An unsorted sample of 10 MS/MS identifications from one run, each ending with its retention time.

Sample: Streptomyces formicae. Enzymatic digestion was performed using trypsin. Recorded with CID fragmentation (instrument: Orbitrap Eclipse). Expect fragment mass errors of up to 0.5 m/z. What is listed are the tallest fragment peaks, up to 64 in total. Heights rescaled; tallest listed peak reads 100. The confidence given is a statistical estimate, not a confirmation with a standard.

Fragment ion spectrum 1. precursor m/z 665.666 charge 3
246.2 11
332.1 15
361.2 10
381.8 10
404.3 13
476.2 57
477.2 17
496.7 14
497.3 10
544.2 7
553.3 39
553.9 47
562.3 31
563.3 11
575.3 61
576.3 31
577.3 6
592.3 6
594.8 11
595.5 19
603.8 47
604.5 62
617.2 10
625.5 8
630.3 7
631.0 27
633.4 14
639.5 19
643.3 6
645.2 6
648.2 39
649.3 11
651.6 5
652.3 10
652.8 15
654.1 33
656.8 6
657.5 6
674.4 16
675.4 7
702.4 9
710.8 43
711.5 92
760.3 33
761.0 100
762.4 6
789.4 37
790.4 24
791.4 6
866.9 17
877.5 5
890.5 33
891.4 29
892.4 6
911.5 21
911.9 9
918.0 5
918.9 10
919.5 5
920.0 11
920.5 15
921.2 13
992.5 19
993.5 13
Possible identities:
1) [TMTpro]-DAAVTDDLTDVVDDAR (confidence 99%)
Assignments:
- y5, 575.3
- y4, 476.2
- b9^2, 603.8
- b11^2, 710.8
- b8^2, 553.3
- y7, 789.4
- b12^2, 760.3
- y8, 890.5
- b3, 562.3
- y5 M+1, 576.3
- y7 M+1, 790.4
- b7, 992.5
- y4 M+1, 477.2
- y6, 674.4
- a4, 633.4
- b7 M+1, 993.5
- y2, 246.2
- b3 M+1, 563.3
- y3, 361.2
- y11^2, 617.2
- y6 M+1, 675.4
- b5, 762.4
- b4-H2O, 643.3
- b6, 877.5
Retention time: 77.6 min

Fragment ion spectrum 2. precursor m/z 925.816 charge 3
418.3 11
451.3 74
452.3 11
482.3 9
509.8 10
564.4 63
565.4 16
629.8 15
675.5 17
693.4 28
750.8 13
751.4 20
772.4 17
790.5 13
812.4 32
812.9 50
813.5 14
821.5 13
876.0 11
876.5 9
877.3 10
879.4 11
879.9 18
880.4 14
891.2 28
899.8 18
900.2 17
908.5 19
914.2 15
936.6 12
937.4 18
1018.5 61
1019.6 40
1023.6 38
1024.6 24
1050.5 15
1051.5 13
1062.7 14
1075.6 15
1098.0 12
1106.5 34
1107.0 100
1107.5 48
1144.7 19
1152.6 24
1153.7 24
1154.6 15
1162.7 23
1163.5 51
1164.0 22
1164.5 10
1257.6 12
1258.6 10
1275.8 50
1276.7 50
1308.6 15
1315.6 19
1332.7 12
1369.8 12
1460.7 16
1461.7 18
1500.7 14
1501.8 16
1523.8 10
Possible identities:
1) [TMTpro]-IAWDEVGSLGQYESDQELK[TMTpro] (confidence 99%)
Assignments:
- b17^2, 1107.0
- y1, 451.3
- y2, 564.4
- b6, 1018.5
- b18^2, 1163.5
- b9, 1275.8
- b9 M+1, 1276.7
- b12^2, 812.9
- b6 M+1, 1019.6
- y6, 1023.6
- y3, 693.4
- y6 M+1, 1024.6
- y7, 1152.6
- b8, 1162.7
- y10^2, 751.4
- y8, 1315.6
- b11 M+1, 1461.7
- b3, 675.5
- b4-H2O, 772.4
- y10 M+1, 1501.8
- y2 M+1, 565.4
- b11, 1460.7
- b7, 1075.6
- y10, 1500.7
- b4, 790.5
- y4, 821.5
- y5, 936.6
- b10, 1332.7
- b9-H2O, 1257.6
- y13^2, 879.4
- y1 M+1, 452.3
- b1, 418.3
- b9-H2O M+1, 1258.6
Retention time: 89.5 min

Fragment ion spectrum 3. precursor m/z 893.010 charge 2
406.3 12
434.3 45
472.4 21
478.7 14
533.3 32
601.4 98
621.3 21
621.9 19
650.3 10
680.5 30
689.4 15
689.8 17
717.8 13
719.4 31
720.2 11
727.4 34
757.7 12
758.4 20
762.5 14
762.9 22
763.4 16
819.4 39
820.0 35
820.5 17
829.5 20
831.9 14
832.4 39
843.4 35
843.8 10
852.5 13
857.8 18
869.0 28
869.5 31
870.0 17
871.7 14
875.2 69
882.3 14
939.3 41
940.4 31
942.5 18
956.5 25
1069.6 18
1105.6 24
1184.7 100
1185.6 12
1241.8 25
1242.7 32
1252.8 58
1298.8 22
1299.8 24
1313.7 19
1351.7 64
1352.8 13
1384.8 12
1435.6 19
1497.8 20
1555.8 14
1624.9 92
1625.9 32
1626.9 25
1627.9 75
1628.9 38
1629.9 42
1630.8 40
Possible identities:
1) [TMTpro]-EVFYILDEAILR (confidence 99%)
Assignments:
- b7, 1184.7
- y5, 601.4
- y11, 1351.7
- y10, 1252.8
- b1, 434.3
- b4, 843.4
- b2, 533.3
- b3, 680.5
- b5, 956.5
- y9, 1105.6
- y4, 472.4
- y7, 829.5
- b10, 1497.8
- b8, 1313.7
- b6, 1069.6
- y8, 942.5
- y11 M+1, 1352.8
- b7 M+1, 1185.6
- b9, 1384.8
- a1, 406.3
Retention time: 110.4 min

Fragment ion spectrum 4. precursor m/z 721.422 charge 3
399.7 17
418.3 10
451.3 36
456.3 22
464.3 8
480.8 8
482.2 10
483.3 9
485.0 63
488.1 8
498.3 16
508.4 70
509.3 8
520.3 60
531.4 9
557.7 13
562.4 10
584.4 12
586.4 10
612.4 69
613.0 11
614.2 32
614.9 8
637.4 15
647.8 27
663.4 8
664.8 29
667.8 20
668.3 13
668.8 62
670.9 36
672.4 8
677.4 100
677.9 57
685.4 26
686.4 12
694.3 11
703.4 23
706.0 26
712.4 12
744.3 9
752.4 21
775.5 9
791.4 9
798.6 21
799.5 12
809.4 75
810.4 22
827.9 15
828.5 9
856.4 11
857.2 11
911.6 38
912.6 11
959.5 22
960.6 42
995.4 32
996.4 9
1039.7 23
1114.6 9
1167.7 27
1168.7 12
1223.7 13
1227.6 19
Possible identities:
1) [TMTpro]-PALVLLGAQWGDEGK[TMTpro] (confidence 99%)
Assignments:
- b10^2, 677.4
- y5, 809.4
- y2, 508.4
- b7^2, 485.0
- b8^2, 520.3
- b6, 911.6
- y1, 451.3
- y6, 995.4
- b9, 1167.7
- b4, 685.4
- b11^2, 706.0
- b8, 1039.7
- y5 M+1, 810.4
- b5, 798.6
- y4, 752.4
- y6^2, 498.3
- b13^2, 827.9
- y3, 637.4
- b9^2, 584.4
- b5 M+1, 799.5
- b4 M+1, 686.4
- b9 M+1, 1168.7
- b6 M+1, 912.6
- b14^2, 856.4
- b3, 586.4
- y7^2, 562.4
- y5-H2O, 791.4
- y6 M+1, 996.4
- y2 M+1, 509.3
Retention time: 97.7 min

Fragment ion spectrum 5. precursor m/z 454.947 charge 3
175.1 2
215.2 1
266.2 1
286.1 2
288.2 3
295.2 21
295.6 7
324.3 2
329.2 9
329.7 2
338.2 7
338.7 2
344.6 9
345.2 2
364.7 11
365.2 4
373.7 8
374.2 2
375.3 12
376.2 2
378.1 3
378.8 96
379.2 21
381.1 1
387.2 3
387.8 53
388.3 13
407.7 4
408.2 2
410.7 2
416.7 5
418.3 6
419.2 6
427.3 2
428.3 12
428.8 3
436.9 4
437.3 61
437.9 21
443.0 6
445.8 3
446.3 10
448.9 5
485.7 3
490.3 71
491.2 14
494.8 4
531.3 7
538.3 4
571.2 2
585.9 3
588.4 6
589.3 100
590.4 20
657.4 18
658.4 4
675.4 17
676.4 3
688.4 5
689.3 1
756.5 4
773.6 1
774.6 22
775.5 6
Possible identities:
1) [TMTpro]-IIGSVVDSIR (confidence 98%)
Assignments:
- y5, 589.3
- b5-H2O^2, 378.8
- y4, 490.3
- b6^2, 437.3
- b5^2, 387.8
- b5, 774.6
- y5^2, 295.2
- y5 M+1, 590.4
- b4-H2O, 657.4
- b4, 675.4
- y4 M+1, 491.2
- y3, 375.3
- b6-H2O^2, 428.3
- y6^2, 344.6
- b2, 531.3
- b1, 418.3
- b3, 588.4
- y8^2, 416.7
- y6, 688.4
- b4-H2O M+1, 658.4
- b8^2, 538.3
- b5-H2O, 756.5
- b7^2, 494.8
- b4 M+1, 676.4
- y2, 288.2
- y3 M+1, 376.2
- y1, 175.1
- y6 M+1, 689.3
Retention time: 85.6 min

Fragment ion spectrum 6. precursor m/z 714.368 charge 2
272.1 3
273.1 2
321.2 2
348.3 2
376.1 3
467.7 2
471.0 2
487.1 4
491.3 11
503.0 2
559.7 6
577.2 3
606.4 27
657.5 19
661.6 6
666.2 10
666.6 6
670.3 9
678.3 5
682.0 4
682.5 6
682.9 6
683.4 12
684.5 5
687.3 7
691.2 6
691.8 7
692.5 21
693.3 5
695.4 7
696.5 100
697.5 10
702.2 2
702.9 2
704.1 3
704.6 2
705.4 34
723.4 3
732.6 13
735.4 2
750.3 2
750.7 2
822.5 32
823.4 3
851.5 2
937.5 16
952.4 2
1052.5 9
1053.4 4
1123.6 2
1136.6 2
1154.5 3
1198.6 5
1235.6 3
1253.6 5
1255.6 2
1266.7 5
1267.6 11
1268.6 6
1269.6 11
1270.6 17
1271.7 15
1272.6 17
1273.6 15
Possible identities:
1) [TMTpro]-ADDSGTTTTVR (confidence 99%)
Assignments:
- parent-H2O^2, 705.4
- y8, 822.5
- b3, 606.4
- y9, 937.5
- b2, 491.3
- y10, 1052.5
- b4, 693.3
- y6, 678.3
- b10, 1253.6
- b10-H2O, 1235.6
- b1, 376.1
- b9, 1154.5
- b6, 851.5
- b7, 952.4
- a1, 348.3
- b9-H2O, 1136.6
- b5, 750.3
Retention time: 34.1 min

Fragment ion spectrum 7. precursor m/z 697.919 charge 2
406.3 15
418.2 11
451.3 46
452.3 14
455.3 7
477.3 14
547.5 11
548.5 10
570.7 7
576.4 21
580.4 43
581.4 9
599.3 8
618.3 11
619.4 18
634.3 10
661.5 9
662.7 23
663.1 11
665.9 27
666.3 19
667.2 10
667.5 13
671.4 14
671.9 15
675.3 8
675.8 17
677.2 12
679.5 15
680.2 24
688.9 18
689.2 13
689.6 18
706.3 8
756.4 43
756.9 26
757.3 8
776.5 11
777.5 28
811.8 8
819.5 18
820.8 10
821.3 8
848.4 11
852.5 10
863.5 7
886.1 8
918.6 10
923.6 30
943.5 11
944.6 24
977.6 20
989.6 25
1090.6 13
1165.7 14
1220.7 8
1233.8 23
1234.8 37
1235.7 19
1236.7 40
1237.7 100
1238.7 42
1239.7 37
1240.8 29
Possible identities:
1) [TMTpro]-TAVLYAPTVR (confidence 99%)
Assignments:
- b6, 923.6
- y9, 989.6
- b3, 576.4
- y7, 819.5
- parent-H2O^2, 688.9
- b1, 406.3
- b2, 477.3
- b4-H2O, 671.4
- b5, 852.5
- y8, 918.6
- a4, 661.5
- b9, 1220.7
- y6, 706.3
- y4-NH3, 455.3
Retention time: 66.1 min

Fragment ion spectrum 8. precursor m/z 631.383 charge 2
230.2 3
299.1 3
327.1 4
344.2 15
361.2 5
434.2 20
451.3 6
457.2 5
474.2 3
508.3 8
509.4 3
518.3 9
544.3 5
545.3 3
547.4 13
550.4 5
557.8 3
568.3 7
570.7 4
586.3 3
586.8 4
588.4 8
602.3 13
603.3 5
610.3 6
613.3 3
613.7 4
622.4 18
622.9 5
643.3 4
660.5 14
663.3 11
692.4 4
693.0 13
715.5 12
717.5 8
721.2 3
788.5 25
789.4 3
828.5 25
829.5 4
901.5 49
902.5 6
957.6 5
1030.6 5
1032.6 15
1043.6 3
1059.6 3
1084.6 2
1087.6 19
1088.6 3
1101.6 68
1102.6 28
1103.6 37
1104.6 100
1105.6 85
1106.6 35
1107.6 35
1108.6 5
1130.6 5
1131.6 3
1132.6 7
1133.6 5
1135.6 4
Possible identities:
1) [TMTpro]-ELLGAIWR (confidence 99%)
Assignments:
- b6, 901.5
- y7, 828.5
- b5, 788.5
- b1, 434.2
- b7, 1087.6
- parent-H2O^2, 622.4
- y2-NH3, 344.2
- b3, 660.5
- b2, 547.4
- y5, 602.3
- y6, 715.5
- b4, 717.5
- b6 M+1, 902.5
- y3-NH3, 457.2
- y5 M+1, 603.3
- y2, 361.2
- y7 M+1, 829.5
- y3, 474.2
- b5 M+1, 789.4
- b7 M+1, 1088.6
Retention time: 89.4 min

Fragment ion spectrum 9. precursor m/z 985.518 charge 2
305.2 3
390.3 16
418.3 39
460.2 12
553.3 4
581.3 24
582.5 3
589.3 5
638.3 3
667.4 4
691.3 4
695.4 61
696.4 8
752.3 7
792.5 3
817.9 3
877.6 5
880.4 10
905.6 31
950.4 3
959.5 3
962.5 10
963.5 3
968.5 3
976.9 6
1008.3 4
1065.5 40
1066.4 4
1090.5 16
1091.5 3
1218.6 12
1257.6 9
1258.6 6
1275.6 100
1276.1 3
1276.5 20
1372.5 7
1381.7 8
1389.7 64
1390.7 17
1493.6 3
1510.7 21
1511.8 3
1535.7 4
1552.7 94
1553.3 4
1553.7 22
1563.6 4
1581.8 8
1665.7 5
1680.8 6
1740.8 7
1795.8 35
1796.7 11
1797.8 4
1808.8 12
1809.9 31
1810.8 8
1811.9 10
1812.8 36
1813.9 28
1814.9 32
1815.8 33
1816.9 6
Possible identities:
1) [TMTpro]-IYNPLGQQYEAVDR (confidence 99%)
Assignments:
- y11, 1275.6
- y13, 1552.7
- y12, 1389.7
- b3, 695.4
- y9, 1065.5
- b1, 418.3
- b13, 1795.8
- b5, 905.6
- b2, 581.3
- b10, 1510.7
- y12 M+1, 1390.7
- b7, 1090.5
- a1, 390.3
- y4, 460.2
- b8, 1218.6
- b13 M+1, 1796.7
- b6, 962.5
- y7, 880.4
- y11-H2O, 1257.6
- b9, 1381.7
- b3 M+1, 696.4
- b11, 1581.8
- y6, 752.3
- y12-NH3, 1372.5
- b12, 1680.8
- a5, 877.6
- y5, 589.3
- y8, 1008.3
- y13-NH3, 1535.7
- y9 M+1, 1066.4
- b11-H2O, 1563.6
- a3, 667.4
- a2, 553.3
- b6 M+1, 963.5
- b10 M+1, 1511.8
- b4, 792.5
- y11^2, 638.3
- b10-NH3, 1493.6
- b7 M+1, 1091.5
- b2 M+1, 582.5
Retention time: 74.3 min

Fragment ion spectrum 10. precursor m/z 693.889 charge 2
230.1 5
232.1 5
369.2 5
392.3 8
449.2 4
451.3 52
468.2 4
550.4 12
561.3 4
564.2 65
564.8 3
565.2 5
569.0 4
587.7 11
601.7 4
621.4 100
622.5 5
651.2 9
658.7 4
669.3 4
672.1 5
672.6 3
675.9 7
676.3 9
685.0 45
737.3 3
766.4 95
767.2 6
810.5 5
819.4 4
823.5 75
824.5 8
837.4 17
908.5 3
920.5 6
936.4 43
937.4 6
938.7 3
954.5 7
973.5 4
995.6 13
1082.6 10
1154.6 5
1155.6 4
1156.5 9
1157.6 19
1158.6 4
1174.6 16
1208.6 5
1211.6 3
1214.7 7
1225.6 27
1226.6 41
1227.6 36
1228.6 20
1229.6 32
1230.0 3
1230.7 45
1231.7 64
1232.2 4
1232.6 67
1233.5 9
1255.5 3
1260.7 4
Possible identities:
1) [TMTpro]-SGDSDAVK[TMTpro] (confidence 99%)
Assignments:
- y3, 621.4
- b5, 766.4
- y5, 823.5
- b3, 564.2
- y1, 451.3
- parent-H2O^2, 685.0
- b7, 936.4
- b6, 837.4
- y7, 995.6
- y2, 550.4
- b4, 651.2
- y5 M+1, 824.5
- b1, 392.3
- y6-H2O, 920.5
- b5 M+1, 767.2
- b7 M+1, 937.4
- y3 M+1, 622.5
- b2, 449.2
- b6-H2O, 819.4
- a7, 908.5
Retention time: 39.8 min